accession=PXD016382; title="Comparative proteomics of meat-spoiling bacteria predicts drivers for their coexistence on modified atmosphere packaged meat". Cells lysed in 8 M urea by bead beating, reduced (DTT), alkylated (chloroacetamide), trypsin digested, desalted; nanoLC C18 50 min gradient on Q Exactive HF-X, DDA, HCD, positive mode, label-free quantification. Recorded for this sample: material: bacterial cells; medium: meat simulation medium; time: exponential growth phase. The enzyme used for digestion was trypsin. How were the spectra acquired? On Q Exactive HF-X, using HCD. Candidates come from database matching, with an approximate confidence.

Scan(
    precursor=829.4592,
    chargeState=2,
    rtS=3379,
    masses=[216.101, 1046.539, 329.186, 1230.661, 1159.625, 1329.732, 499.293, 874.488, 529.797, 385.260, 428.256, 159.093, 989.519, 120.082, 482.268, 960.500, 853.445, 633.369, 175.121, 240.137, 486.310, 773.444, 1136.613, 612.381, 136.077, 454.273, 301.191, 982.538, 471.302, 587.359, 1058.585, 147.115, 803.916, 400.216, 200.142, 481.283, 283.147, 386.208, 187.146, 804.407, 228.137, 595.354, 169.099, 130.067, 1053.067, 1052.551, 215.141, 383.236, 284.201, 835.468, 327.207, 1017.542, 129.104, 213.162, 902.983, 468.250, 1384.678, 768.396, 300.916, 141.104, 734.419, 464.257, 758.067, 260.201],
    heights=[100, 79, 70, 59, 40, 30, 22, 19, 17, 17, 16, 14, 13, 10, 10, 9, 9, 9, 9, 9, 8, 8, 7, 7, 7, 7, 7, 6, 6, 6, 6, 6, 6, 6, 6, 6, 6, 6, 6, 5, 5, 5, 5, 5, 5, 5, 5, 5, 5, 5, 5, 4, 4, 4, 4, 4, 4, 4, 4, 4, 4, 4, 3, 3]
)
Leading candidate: TNIVAIGDTWTTPLR
Probability: 99%
Calculated mass: 1656.8835 Da; Intensity explained: 72%; Precursor neutral mass: 1656.904 Da; Order not shown by the fragments: T1-N2, P13-L14
Marked peaks:
* 175.121 = y1
* 385.260 = y3
* 486.310 = y4
* 587.359 = y5
* 773.444 = y6
* 874.488 = y7
* 989.519 = y8
* 1046.539 = y9
* 1159.625 = y10
* 1230.661 = y11
* 1329.732 = y12
* 216.101 = b2
* 329.186 = b3
* 428.256 = b4
* 499.293 = b5
* 612.381 = b6
* 481.283 = b5-H2O
* 482.268 = b5-NH3
* 595.354 = b6-NH3
* 301.191 = a3
* 471.302 = a5
* 200.142 = int NI-CO
* 213.162 = int IV
* 228.137 = int NI
* 284.201 = int IVA
* 327.207 = int NIV
* 159.093 = imm. W